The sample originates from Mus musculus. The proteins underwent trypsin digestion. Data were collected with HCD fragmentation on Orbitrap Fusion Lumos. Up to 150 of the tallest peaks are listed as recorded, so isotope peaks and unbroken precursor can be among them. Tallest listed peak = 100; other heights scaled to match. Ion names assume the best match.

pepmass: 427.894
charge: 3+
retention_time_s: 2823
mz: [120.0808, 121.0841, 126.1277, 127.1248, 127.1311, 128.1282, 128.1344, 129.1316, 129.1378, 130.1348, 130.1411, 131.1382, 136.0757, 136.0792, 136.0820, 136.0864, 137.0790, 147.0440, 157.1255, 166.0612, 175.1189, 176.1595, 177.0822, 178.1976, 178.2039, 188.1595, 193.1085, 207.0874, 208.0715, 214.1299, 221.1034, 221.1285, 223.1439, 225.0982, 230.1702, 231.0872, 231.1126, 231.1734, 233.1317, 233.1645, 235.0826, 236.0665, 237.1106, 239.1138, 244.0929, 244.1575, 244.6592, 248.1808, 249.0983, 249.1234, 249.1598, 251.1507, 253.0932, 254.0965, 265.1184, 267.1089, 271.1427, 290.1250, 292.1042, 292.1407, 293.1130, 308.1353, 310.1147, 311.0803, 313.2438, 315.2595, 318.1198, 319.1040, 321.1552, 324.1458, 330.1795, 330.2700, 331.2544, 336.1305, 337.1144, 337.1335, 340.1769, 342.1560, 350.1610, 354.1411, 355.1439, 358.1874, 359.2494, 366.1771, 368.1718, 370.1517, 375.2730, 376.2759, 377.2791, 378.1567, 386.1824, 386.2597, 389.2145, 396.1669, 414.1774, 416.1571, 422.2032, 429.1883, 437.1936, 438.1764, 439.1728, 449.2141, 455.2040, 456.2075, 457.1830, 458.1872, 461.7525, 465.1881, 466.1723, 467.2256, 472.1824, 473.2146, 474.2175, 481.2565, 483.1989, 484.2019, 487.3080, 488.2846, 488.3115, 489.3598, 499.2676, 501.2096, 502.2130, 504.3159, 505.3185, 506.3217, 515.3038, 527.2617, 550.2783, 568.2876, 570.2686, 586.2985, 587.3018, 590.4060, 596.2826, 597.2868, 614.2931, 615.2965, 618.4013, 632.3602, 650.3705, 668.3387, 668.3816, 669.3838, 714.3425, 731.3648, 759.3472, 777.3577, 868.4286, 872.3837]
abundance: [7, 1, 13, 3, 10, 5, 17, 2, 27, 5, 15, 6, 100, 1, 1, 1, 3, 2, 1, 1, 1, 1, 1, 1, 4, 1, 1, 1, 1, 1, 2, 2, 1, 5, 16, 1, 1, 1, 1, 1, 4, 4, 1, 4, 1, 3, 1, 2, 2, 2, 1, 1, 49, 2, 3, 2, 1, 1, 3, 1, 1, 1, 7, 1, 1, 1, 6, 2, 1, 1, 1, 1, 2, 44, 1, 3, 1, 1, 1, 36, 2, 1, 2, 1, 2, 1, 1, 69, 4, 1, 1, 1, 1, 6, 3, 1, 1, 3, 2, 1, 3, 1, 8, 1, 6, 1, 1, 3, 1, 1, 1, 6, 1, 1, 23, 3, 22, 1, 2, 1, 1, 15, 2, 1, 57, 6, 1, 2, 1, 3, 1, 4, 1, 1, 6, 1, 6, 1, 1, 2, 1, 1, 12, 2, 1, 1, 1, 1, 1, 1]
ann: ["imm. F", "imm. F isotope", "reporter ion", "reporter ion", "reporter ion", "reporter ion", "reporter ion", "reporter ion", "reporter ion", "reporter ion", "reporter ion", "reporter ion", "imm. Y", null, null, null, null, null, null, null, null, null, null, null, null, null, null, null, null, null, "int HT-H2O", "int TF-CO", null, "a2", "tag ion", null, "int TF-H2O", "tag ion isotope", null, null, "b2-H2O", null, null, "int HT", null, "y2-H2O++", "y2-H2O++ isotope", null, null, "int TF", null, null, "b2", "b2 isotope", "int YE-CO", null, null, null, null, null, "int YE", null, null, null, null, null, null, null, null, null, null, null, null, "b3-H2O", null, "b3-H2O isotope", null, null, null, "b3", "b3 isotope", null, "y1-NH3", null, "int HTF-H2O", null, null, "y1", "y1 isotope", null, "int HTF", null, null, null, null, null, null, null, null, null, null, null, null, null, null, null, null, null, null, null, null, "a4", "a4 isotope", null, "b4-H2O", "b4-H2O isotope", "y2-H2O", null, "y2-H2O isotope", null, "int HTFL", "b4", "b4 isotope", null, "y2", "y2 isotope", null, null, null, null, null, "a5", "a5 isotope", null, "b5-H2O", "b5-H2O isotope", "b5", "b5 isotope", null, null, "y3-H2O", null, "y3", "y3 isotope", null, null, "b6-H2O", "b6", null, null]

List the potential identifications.
#1 DHTFLYEK[+229.1629] (0.99)

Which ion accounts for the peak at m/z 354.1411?
The ion b3 accounts for m/z 354.1411: the first 3 residues (DHT), charge 1+.

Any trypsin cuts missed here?
Missed sites: 0.